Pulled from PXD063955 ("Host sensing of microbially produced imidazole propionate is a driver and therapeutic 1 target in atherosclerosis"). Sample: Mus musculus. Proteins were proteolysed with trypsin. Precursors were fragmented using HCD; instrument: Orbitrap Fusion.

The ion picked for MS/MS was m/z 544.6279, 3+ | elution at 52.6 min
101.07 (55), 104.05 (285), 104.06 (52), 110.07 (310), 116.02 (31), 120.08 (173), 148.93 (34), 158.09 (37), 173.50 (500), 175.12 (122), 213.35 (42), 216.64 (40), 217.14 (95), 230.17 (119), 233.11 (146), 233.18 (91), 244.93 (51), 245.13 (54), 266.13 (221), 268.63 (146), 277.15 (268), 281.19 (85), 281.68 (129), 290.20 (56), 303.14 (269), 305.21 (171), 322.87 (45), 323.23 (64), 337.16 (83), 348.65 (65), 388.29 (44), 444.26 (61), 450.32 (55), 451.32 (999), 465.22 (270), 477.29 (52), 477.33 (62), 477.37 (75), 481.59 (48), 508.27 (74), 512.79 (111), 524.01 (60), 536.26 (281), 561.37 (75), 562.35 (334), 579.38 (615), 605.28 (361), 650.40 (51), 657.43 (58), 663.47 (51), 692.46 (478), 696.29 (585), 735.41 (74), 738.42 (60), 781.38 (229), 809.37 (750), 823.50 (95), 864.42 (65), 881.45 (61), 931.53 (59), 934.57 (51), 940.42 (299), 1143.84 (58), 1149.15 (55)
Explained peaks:
451.32	y1
579.38	y2
290.20	y2++
692.46	y3
823.50	y4
266.13	b2
337.16	b3
465.22	b4
233.11	b4++
536.26	b5
268.63	b5++
696.29	b6
348.65	b6++
809.37	b7
940.42	b8
561.37	y2-H2O
562.35	y2-NH3
281.68	y2-NH3++
508.27	a5
781.38	a7
217.14	int(LM-CO)
245.13	int(LM)
101.07	imm. Q
104.05	imm. M
110.07	imm. H
305.21	tag ion
Best match: HQAQAC[Carbamidomethyl]LMLQK[TMTpro] - near certain, 99%
PTMs: carbamidomethylation on C6 and a TMTpro tag on K11
Calculated mass: 1630.8608 Da
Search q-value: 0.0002
Protein: Myb-binding protein 1A (Mybbp1a, Q7TPV4)